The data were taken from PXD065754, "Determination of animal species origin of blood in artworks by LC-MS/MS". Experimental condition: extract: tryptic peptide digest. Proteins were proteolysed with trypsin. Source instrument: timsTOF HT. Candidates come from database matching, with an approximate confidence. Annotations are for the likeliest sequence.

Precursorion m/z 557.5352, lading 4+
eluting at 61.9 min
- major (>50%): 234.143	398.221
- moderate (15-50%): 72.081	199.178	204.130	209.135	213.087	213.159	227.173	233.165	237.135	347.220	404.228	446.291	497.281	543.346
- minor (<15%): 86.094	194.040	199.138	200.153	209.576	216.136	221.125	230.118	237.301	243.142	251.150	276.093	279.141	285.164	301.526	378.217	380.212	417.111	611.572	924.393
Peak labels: 234.143 = y(2); 347.220 = y(3); 446.291 = y(4); 543.346 = y(5); 398.221 = b(3); 497.281 = b(4); 216.136 = y(2)-18; 380.212 = b(3)-18; 233.165 = a(2); 213.159 = internal-VL; 237.135 = internal-HV; 251.150 = internal-LH; 72.081 = V immonium; 86.094 = L/I immonium
Sequence: FLHVPDTFDGHFDGVPVLSK
Assignment confidence: 45%
Alternative assignments: FLHVPDTFDGHFDGVPVISK (prob. 45%)
I/L variants: identical fragment masses.
Measured neutral mass: 2226.112 Da